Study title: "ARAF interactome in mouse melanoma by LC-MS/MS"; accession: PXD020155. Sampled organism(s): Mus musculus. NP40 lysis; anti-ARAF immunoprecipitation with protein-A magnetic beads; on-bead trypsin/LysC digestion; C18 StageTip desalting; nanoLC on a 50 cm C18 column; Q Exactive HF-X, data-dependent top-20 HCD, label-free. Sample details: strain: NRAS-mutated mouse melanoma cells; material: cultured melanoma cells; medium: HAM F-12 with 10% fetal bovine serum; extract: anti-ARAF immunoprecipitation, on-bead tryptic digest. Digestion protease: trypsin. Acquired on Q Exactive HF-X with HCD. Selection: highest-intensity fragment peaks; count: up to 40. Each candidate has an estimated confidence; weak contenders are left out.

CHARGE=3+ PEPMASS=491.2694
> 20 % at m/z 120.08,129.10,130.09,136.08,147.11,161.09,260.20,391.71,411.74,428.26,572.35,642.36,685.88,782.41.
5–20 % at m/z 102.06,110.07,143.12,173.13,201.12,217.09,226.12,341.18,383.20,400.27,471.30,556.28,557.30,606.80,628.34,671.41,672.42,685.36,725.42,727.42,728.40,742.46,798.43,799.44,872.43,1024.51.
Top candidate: TSGLRPMEPKDIK
Certainty: 0.99
Modifications: none | Elemental formula: C63H110N18O20S | Explained intensity: 40% | Bond coverage: 6 of 12 | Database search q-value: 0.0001 | Organism: Mus musculus | Measured neutral mass: 1470.786 Da
Annotation: {"E immonium": 102.06, "y(1)-H2O": 129.10, "y(1)-NH3": 130.09, "y(1)": 147.11, "a(2)": 161.09, "y(2)": 260.20, "b(4)-H2O": 341.18, "y(9)²⁺": 557.30, "b(11)²⁺": 606.80, "y(11)²⁺": 642.36, "y(12)²⁺": 685.88, "b(8)": 872.43}